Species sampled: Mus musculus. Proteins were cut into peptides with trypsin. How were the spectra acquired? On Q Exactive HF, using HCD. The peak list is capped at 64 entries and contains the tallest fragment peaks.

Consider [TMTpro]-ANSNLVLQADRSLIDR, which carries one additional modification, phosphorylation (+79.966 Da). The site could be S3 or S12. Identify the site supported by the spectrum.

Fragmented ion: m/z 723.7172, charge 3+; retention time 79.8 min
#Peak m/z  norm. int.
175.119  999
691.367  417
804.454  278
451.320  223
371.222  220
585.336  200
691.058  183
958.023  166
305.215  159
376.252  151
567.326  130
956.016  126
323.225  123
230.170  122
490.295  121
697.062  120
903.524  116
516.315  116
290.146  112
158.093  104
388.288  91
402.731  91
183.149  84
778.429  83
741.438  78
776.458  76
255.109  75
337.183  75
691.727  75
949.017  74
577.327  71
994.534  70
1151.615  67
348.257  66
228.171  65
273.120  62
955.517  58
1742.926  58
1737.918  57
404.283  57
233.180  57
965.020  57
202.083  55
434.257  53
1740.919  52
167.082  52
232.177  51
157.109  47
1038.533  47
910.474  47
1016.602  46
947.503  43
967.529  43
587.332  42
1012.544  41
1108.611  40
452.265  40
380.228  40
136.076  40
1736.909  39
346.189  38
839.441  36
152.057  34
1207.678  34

Site assignment: S12 ([TMTpro]-ANSNLVLQADRS[Phospho]LIDR). For b4+ at 691.367, b5+ at 804.454 and b6+ at 903.524, S12 gives a match and placement on S3 gives none.

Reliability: 99%
Assignments:
y1+: 175.119
y2+: 290.146
y4+: 516.315
b1+: 376.252
b2+: 490.295
b3+: 577.327
b4+: 691.367
b5+: 804.454
b6+: 903.524
b7+: 1016.602
y1-H2O+: 157.109
y1-NH3+: 158.093
y2-NH3+: 273.120
y5-H3PO4+: 585.336
y6-H3PO4+: 741.438
y6-H3PO4++: 371.222
b12-H3PO4++: 778.429
a1+: 348.257
a5+: 776.458
p-H3PO4+++: 691.058
int NS: 202.083
tag ion: 305.215